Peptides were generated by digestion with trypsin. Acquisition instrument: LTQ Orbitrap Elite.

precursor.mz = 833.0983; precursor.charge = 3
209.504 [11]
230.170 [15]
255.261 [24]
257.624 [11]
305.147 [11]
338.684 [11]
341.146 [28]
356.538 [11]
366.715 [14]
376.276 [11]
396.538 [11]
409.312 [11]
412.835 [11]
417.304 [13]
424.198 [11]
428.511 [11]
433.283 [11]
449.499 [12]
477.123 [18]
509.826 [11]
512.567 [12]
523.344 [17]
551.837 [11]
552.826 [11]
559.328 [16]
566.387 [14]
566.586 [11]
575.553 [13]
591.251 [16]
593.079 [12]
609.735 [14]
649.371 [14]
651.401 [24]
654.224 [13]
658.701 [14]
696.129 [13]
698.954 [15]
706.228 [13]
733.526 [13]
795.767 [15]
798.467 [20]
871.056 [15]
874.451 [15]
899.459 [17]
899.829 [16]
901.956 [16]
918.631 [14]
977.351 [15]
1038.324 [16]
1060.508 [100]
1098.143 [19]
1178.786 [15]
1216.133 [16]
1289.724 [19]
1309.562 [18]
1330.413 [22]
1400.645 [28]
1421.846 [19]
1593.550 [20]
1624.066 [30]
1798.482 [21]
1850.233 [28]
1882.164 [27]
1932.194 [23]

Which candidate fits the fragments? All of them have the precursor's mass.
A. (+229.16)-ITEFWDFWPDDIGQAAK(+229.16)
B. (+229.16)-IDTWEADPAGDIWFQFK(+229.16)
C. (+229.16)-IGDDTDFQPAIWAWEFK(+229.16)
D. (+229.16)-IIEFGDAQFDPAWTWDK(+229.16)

(B)
The matched b and y ions number 1 for A, 8 for B, 2 for C and 1 for D.

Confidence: 0.99
Peaks accounted for: b7 1060.508, DPAG internal 341.146, b11 1400.645, y3 651.401, y4 798.467, y2 523.344, b3 559.328, cleaved tag 230.170, b5 874.451, y1 376.276